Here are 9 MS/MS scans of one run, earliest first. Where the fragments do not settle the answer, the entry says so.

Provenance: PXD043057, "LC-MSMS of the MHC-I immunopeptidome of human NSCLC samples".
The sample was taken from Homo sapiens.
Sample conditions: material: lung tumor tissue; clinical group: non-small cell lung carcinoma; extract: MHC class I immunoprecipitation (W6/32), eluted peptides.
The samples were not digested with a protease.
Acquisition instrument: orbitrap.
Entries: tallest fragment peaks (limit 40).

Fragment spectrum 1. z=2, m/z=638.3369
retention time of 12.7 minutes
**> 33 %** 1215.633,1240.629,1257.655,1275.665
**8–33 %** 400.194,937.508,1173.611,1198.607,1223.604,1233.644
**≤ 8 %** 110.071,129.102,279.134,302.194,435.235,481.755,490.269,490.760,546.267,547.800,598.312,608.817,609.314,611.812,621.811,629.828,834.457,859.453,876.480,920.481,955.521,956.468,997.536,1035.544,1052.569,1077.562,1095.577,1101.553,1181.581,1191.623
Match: RQDRRERPY (0.90)
Modifications: none
Formula: C52H86N22O16
Error: +0.0 ppm
Protein match: RNA-binding protein FUS (FUS, P35637)
Protein positions: 518-526
Taxon: Homo sapiens
Peak labels: y2 279.13 | b3 400.19 | y3 435.24 | b7-H2O^2+ 490.27 | b7-NH3^2+ 490.76 | y4-H2O 546.27 | b8^2+ 547.80 | parent-NH3^2+ 629.83 | y6-NH3 859.45 | y6 876.48 | b7 997.54 | b8-NH3 1077.56 | y8-H2O 1101.55 | parent 1275.67

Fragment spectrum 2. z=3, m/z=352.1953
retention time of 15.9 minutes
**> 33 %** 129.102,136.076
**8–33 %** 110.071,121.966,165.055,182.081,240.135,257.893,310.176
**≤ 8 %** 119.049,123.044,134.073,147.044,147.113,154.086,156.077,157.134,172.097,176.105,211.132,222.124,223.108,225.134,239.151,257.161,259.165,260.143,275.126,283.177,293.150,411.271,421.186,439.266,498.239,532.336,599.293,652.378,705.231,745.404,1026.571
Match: KQKATGMKY (0.99)
Modifications: none
Formula: C46H79N13O13S
Error: -0.0 ppm
Protein match: Phosphatidylinositol 3,4,5-trisphosphate 5-phosphatase 1 (INPP5D, Q92835)
Protein positions: 658-666
Taxon: Homo sapiens
Peak labels: Y immonium 136.08 | y1 182.08 | b2-H2O 239.15 | b2-NH3 240.14 | b2 257.16 | y2-NH3 293.15 | y2 310.18 | b4-NH3 439.27 | y4 498.24 | y5 599.29 | b7 745.40

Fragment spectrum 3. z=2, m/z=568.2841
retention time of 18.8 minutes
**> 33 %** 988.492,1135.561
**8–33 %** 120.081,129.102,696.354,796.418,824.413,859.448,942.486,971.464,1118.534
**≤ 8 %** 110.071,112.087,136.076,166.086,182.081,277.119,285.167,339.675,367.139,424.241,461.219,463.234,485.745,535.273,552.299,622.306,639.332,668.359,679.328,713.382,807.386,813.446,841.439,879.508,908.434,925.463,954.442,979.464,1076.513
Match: RQRQSGQEF (0.99)
Modifications: none
Formula: C46H74N18O16
Error: +0.6 ppm
Protein match: Ribosomal protein S6 kinase alpha-4 (RPS6KA4, O75676)
Protein positions: 429-437
Taxon: Homo sapiens
Peak labels: R-NH3 immonium 112.09 | F immonium 120.08 | y1 166.09 | y2-H2O 277.12 | b2 285.17 | b3-NH3 424.24 | b8^2+ 485.75 | b4-NH3 552.30 | b5-NH3 639.33 | b6-NH3 696.35 | b6 713.38 | a7 813.45 | b7-NH3 824.41 | b7 841.44 | y8 979.46 | parent 1135.56

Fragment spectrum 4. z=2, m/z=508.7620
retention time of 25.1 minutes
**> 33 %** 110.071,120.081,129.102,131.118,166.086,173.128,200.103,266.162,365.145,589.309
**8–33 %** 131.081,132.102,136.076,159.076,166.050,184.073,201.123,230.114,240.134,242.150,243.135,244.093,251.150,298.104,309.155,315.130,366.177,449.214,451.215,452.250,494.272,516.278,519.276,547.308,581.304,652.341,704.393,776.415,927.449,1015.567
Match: AQDLHKSAF (0.99)
Modifications: none
Formula: C45H69N13O14
Error: +0.7 ppm
Protein match: Aldehyde dehydrogenase family 3 member B1 (ALDH3B1, P43353)
Protein positions: 49-57
Taxon: Homo sapiens
Peak labels: H immonium 110.07 | F immonium 120.08 | y1 166.09 | b2 200.10 | b3-NH3 298.10 | b3 315.13 | int(DLH) 366.18 | y4 452.25 | int(DLHK) 494.27 | y5 589.31

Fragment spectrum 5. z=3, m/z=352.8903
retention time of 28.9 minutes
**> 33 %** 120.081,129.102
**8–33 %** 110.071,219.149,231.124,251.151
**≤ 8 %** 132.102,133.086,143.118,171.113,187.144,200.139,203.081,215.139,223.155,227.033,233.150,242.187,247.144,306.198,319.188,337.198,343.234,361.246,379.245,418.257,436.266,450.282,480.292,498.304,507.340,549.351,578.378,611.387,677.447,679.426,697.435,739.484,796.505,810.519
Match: FVAKHLKTI (0.98)
Modifications: none
Formula: C51H85N13O11
Error: -0.1 ppm
Protein match: Induced myeloid leukemia cell differentiation protein Mcl-1 (MCL1, Q07820)
Protein positions: 273-281
Taxon: Homo sapiens
Peak labels: H immonium 110.07 | F immonium 120.08 | y1 132.10 | int(VA-CO) 143.12 | int(VA) 171.11 | int(AK) 200.14 | y2-H2O 215.14 | a2 219.15 | int(HL-CO) 223.16 | y2 233.15 | int(LK) 242.19 | b2 247.14 | int(HL) 251.15 | y5^2+ 306.20 | int(AKH) 337.20 | y3-H2O 343.23 | y3 361.25 | int(KHL) 379.25 | int(VAKH) 436.27 | int(AKHL) 450.28 | int(HLKT) 480.29 | int(KHLK) 507.34 | y5 611.39 | y6 739.48 | y7 810.52

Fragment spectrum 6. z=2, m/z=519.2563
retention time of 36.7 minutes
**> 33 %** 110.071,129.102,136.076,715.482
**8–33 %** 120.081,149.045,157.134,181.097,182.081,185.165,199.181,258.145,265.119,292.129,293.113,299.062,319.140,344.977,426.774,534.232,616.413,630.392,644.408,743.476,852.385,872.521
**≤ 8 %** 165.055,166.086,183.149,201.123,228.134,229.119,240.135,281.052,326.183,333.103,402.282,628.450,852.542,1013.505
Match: YQVITGGHY (0.45) / KDFLTNHY (0.40)
Peak labels, taking the likeliest candidate: H immonium 110.07 | Y immonium 136.08 | y1 182.08 | b2 292.13 | y2 319.14 | y5 534.23
Likely also present: ALHSLLKRV (2+, m/z 518.83): y3 402.28 | y5 628.45 | y6 715.48 | y7 852.54

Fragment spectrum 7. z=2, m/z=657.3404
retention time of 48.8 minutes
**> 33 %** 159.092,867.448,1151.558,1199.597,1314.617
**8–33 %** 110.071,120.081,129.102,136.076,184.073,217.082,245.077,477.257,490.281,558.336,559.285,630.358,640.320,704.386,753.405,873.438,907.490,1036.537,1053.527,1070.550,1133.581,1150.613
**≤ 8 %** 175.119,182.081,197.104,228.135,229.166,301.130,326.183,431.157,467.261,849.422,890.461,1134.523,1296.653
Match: unassigned

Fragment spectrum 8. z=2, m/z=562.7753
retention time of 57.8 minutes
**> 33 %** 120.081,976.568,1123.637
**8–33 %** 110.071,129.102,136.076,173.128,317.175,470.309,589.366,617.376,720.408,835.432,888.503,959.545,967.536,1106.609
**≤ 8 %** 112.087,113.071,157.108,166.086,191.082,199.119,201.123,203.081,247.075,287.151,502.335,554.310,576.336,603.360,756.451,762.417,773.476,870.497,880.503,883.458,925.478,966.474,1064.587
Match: GTMDMSITRL (0.90)
Modifications: none
Formula: C45H81N13O16S2
Error: -0.5 ppm
Protein match: Anaphase-promoting complex subunit 1 (ANAPC1, Q9H1A4)
Protein positions: 1218-1227
Taxon: Homo sapiens
Peak labels: R-NH3 immonium 112.09 | y4 502.34 | y5 589.37 | y6 720.41 | y7 835.43 | y8 966.47

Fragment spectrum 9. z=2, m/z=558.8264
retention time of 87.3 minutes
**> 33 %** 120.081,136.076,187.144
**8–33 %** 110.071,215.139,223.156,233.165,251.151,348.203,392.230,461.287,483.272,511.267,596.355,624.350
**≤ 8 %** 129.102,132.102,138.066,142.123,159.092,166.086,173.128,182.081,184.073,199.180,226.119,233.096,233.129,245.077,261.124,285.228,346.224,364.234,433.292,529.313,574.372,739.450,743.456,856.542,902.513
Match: TLYPLHILF (0.95)
Modifications: none
Formula: C57H85N11O12
Error: +0.3 ppm
Protein match: AP-1 complex subunit beta-1 (AP1B1, Q10567)
Protein positions: 827-835
Taxon: Homo sapiens
Peak labels: H immonium 110.07 | F immonium 120.08 | Y immonium 136.08 | y1 166.09 | a2 187.14 | b2 215.14 | int(LH-CO) 223.16 | int(YP-CO) 233.13 | int(LH) 251.15 | int(YP) 261.12 | int(PLH) 348.20 | int(LHI) 364.23 | int(PLHI) 461.29 | int(YPLH) 511.27 | y4 529.31 | int(PLHIL) 574.37 | y6 739.45 | y7 902.51